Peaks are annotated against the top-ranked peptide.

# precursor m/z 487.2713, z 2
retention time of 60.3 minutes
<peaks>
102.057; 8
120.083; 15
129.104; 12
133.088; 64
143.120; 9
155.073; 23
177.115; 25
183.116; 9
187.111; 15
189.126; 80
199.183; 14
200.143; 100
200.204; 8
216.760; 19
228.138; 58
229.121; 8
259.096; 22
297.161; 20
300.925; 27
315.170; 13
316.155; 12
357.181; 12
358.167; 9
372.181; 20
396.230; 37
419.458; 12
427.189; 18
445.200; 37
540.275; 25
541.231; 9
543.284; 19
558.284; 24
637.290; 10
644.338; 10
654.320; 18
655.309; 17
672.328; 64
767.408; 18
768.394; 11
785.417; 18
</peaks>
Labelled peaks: a_2 200.143; y_2 189.126; b_6 672.328; b_2 228.138; b_4-H2O 396.230; internal-SVEE 445.200; internal-EE 259.096; b_3-H2O 297.161; internal-EEL 372.181; b_5 543.284; b_6-H2O 654.320; b_7-H2O 767.408; b_7 785.417; b_6-NH3 655.309; internal-SV 187.111; b_3 315.170; internal-SVE 316.155; b_7-NH3 768.394; a_6 644.338; internal-VEE 358.167; internal-VE 229.121; immonium E 102.057
Potential peptides:
- NISVEELLG | high
PTMs: none
Formula: C42H72N10O16
Intensity explained: 65%
Bonds covered: 5 of 8
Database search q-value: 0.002
Protein match: Small ribosomal subunit protein uS5 (rpsE, A0A1D2L5F4)
Position in protein: 159-167
Taxon: Brochothrix thermosphacta
Observed mass: 972.528 Da

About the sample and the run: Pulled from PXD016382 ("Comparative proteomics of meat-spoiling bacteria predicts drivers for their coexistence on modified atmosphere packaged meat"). Conditions of this sample: material: bacterial cells; medium: meat simulation medium; time: exponential growth phase. Protein cleavage by trypsin. Which instrument and fragmentation? Q Exactive HF-X and HCD.